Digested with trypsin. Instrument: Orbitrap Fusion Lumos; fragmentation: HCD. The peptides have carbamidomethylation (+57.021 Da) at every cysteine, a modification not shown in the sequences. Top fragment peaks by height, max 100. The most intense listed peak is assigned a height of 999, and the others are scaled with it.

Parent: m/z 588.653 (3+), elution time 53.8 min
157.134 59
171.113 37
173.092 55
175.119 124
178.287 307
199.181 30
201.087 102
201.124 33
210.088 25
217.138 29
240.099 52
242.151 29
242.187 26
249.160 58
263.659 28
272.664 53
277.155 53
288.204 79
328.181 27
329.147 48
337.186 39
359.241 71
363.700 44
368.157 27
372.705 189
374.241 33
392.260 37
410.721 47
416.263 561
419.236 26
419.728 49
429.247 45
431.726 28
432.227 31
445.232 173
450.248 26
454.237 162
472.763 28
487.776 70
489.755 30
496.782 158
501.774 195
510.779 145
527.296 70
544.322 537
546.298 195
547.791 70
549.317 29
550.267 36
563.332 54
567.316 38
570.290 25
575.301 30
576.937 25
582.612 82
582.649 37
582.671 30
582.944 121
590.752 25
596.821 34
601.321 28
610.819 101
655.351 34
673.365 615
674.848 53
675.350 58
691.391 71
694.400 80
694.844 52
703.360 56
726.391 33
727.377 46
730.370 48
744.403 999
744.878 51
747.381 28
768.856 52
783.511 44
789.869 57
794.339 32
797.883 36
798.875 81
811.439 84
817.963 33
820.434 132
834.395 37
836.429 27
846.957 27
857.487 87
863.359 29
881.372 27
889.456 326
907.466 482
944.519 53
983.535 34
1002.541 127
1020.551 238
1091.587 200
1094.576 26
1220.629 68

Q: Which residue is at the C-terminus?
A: The residue is arginine (R).

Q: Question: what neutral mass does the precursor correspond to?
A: Computed: 1762.937 Da. Method: (m/z − 1.00728) × 3.

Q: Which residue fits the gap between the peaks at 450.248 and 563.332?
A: A gap of 113.084 fits leucine or isoleucine (L/I), residue mass 113.084.

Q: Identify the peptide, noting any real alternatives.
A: AAGLHLQESIAEQGALR - 99%

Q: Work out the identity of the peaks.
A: y1 at 175.119; y2 at 288.204; y3 at 359.241; y4 at 416.263; y5 at 544.322; y5(2+) at 272.664; y6 at 673.365; y6(2+) at 337.186; y7 at 744.403; y7(2+) at 372.705; y8 at 857.487; y8(2+) at 429.247; y9 at 944.519; y9(2+) at 472.763; y13(2+) at 726.391; y15(2+) at 811.439; y16(2+) at 846.957; b5 at 450.248; b6 at 563.332; b7 at 691.391; b8 at 820.434; b8(2+) at 410.721; b9 at 907.466; b9(2+) at 454.237; b10 at 1020.551; b10(2+) at 510.779; b11 at 1091.587; b11(2+) at 546.298; b12 at 1220.629; b12(2+) at 610.819; b13(2+) at 674.848; b14(2+) at 703.360; y5-NH3 at 527.296; y6-H2O at 655.351; y6-H2O(2+) at 328.181; y7-NH3 at 727.377; y7-H2O(2+) at 363.700; b9-H2O at 889.456; b9-H2O(2+) at 445.232; b10-H2O at 1002.541; b10-H2O(2+) at 501.774; b14-NH3(2+) at 694.844; b15-NH3(2+) at 730.370; p-H2O(3+) at 582.649; internal-GL at 171.113; internal-AE-CO at 173.092; internal-AE at 201.087; internal-SI at 201.124; internal-LQ at 242.151; internal-AEQ at 329.147; b13(2+) iso1 at 675.350

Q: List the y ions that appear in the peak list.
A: y1, y2, y3, y4, y5, y6, y7, y8, y9, y13, y15 and y16.

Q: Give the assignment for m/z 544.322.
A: m/z 544.322 = y5; the last 5 residues (QGALR), charge 1+.